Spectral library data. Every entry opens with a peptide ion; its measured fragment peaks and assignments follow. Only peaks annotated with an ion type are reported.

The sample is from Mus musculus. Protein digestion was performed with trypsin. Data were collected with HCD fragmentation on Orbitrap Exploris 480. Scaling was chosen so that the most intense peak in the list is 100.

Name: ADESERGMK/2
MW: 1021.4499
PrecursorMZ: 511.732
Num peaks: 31
102.055 26 immonium E
104.053 10 immonium M
129.102 38 y1-18
130.086 34 y1-17
147.113 41 y1
159.077 51 a2
187.071 74 b2
217.082 17 internal-ES
245.077 18 internal-DE
278.154 6 y2
316.117 5 b3
335.176 5 y3
354.181 12 y6(2+)
409.695 42 y7-18(2+)
418.701 43 y7(2+)
467.210 6 y8-18(2+)
474.244 7 y4-17
476.214 69 y8(2+)
491.274 17 y4
502.728 15 p-18(2+)
620.320 14 y5
689.338 9 y6-18
707.350 100 y6
717.313 8 a7
745.314 19 b7
818.380 19 y7-18
836.394 72 y7
848.357 26 a8
876.353 20 b8
934.403 8 y8-17
951.414 32 y8
Confidence: 99%

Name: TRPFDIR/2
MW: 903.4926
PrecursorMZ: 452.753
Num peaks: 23
112.087 4 immonium R-17
120.081 1 immonium F
158.092 5 y1-17
175.119 23 y1
217.133 3 internal-PF-28
241.130 25 b2-17
245.130 1 internal-PF
258.156 12 b2
270.194 2 y2-18
271.176 6 y2-17
288.203 100 y2
324.179 4 y5(2+)
355.210 1 b3
360.156 14 internal-PFD
403.230 2 y3
474.283 2 a4
502.277 2 b4
533.277 1 y4-17
550.296 3 y4
600.276 1 b5-17
617.304 62 b5
647.351 20 y5
730.395 2 b6
Confidence: 98%

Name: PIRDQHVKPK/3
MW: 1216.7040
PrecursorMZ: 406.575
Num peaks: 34
101.108 6 immonium K
110.071 48 immonium H
129.102 100 y1-18
130.086 14 y1-17
147.113 25 y1
183.150 15 a2
226.155 50 y2-18
228.170 9 internal-VK
237.135 6 internal-HV
241.640 7 b4(2+)
244.166 82 y2
304.698 8 y5(2+)
305.672 5 b5(2+)
354.252 10 y3-18
365.686 5 b6-17(2+)
367.247 5 b3
372.259 16 y3
374.198 45 b6(2+)
385.217 5 internal-IRD
400.572 21 p-18(3+)
400.903 24 p-17(3+)
423.730 11 b7(2+)
465.250 6 b4-17
471.330 13 y4
482.272 64 b4
487.778 11 b8(2+)
552.322 6 y9-17(2+)
560.835 16 y9(2+)
582.338 9 a5
610.330 29 b5
719.393 9 a6
747.389 30 b6
818.464 13 a7
846.461 14 b7
Confidence: 99%